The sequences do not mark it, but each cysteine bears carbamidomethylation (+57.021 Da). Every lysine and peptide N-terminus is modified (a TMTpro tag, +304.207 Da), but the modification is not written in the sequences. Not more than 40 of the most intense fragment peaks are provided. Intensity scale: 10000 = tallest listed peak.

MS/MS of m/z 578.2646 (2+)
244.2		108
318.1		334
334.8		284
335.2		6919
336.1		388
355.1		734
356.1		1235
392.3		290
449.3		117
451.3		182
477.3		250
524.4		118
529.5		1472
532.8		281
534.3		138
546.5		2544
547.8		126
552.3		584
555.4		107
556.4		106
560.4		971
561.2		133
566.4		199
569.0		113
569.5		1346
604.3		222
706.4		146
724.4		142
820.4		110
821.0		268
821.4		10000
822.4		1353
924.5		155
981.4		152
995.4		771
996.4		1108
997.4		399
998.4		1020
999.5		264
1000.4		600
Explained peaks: y2 = 335.2, y5 = 604.3, b1 = 392.3, b2 = 552.3, b4 = 706.4, b5 = 821.4, y2-NH3 = 318.1, precursor-H2O^2 = 569.5, b5 M+1 = 822.4
Best candidate: SCPGDCR (confidence 95%)
PTMs: only the fixed ones
Calculated mass: 1154.5133 Da
Precursor mass error: +1.1 ppm
Explained intensity: 59%
Backbone bonds with an ion: 4 of 6
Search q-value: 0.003
Protein match: Tenascin-X (TNXB, P22105)
Residues: 465-471

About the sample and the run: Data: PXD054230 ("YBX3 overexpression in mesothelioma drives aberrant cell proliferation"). The material is from Homo sapiens. Experimental condition: material: cultured cells; extract: OOPS interface (RNA-bound proteins); mixed conditions: mesothelioma patient-derived cell lines 7T, 8T, 13T and healthy primary control cells. Enzyme: trypsin. MS instrument: Orbitrap Fusion Lumos | fragmentation: CID. Fragment m/z values are accurate only to about 0.5.